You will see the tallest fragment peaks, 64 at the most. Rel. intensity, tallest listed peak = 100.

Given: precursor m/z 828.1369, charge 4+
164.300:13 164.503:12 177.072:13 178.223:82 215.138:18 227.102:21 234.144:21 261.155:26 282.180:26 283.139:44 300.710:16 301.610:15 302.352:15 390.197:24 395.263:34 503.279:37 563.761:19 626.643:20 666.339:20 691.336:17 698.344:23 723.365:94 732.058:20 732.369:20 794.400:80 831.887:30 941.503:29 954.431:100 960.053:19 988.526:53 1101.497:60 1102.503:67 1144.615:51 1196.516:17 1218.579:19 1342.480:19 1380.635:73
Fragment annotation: 261.155 = y3; 390.197 = y4; 503.279 = y5; 666.339 = y6; 723.365 = y7; 794.400 = y8; 954.431 = y9; 1101.497 = y10; 282.180 = b3; 395.263 = b4; 1380.635 = b13; 831.887 = b16++; 215.138 = internal IT; 283.139 = internal PGQ; 1102.503 = y10 isotope
Proposed peptides:
* APILSDSSC[+57.0215]KSAYPGQITSNMFC[+57.0215]AGYLEGGK, probability 0.90
Modified residues: carbamidomethylation on C9 and carbamidomethylation on C23; Calculated monoisotopic mass: 3308.5152 Da; Matched intensity: 58%; Bond coverage: 12 of 30; From protein: Serine protease 1 (PRSS1, P00760); Protein positions: 163-193; Species: Bos taurus; Order not fixed by the main ion series: A1-I3, S5-Y13, P14-Q16, I17-M21, G29-K31

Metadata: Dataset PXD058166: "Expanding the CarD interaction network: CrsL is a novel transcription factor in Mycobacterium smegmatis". Species: Mycolicibacterium smegmatis. Experimental condition: material: cells; genotype: ApeB-FLAG; treatment: anhydrotetracycline induction; dose: 10 ng/mL anhydrotetracycline; time: stationary phase (24 h); medium: Middlebrook 7H9 with 0.2% glycerol and 0.05% Tween 80; extract: anti-FLAG immunoprecipitation eluate. Proteolytic enzyme: trypsin. Peptides were fragmented with HCD and the spectra were recorded on Orbitrap Fusion Lumos.